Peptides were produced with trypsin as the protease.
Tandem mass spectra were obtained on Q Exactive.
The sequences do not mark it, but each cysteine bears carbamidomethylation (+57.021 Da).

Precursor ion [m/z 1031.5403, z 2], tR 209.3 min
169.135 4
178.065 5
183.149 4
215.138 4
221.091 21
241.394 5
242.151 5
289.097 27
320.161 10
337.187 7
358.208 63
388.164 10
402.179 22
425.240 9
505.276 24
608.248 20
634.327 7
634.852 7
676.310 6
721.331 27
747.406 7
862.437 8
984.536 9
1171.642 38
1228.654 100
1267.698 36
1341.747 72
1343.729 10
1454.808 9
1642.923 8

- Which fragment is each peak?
  358.208 -> y(4), 505.276 -> y(5), 634.327 -> y(6), 747.406 -> y(7), 862.437 -> y(8), 1171.642 -> y(11), 1228.654 -> y(12), 1341.747 -> y(13), 1454.808 -> y(14), 221.091 -> b(2), 320.161 -> b(3), 608.248 -> b(5), 721.331 -> b(6), 242.151 -> int QI, 289.097 -> int CQ, 388.164 -> int VCQ, 402.179 -> int CQI, 425.240 -> int PVLD

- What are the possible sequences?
  GYVCQIIGPVLDIEFPGGK
ID confidence: 99%